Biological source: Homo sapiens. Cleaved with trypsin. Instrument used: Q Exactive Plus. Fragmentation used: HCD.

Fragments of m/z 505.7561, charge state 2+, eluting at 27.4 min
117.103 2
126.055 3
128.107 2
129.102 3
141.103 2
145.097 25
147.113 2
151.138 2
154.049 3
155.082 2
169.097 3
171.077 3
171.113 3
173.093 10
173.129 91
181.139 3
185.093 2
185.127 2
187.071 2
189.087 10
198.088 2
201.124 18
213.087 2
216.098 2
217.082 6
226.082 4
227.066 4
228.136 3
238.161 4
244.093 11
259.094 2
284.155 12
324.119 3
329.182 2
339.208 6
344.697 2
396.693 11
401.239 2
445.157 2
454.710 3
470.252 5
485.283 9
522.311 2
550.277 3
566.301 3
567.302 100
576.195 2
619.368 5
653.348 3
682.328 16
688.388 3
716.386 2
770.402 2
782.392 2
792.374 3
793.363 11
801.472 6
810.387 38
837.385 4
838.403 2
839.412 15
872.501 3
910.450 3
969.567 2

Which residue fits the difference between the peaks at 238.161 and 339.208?
The gap equals 101.047 and corresponds to threonine (T), which has a residue mass of 101.048.

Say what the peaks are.
567.302 = y5; 173.129 = a2; 810.387 = y7; 201.124 = b2; 682.328 = y6; 284.155 = y5²⁺; 244.093 = internal-QD; 793.363 = y7-NH3; 396.693 = y7-H2O²⁺; 339.208 = y3; 470.252 = y4; 238.161 = y2; 550.277 = y5-NH3; 181.139 = y1; 792.374 = y7-H2O; 228.136 = internal-VQ; 329.182 = b3; 216.098 = internal-QD-CO; 213.087 = internal-DP; 185.093 = internal-DP-CO

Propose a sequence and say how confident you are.
TVQDPMTGR(+6.02)
Posterior probability: 99%

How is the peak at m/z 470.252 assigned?
The m/z 470.252 peak is y4, meaning the last 4 residues (MTGR), charge 1+.

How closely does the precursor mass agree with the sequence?
Calculated m/z: 505.7552; error: +1.8 ppm.

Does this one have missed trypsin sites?
Zero missed sites.

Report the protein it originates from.
Ribosome biogenesis protein BOP1 (BOP1, Q14137), residues 184 to 192.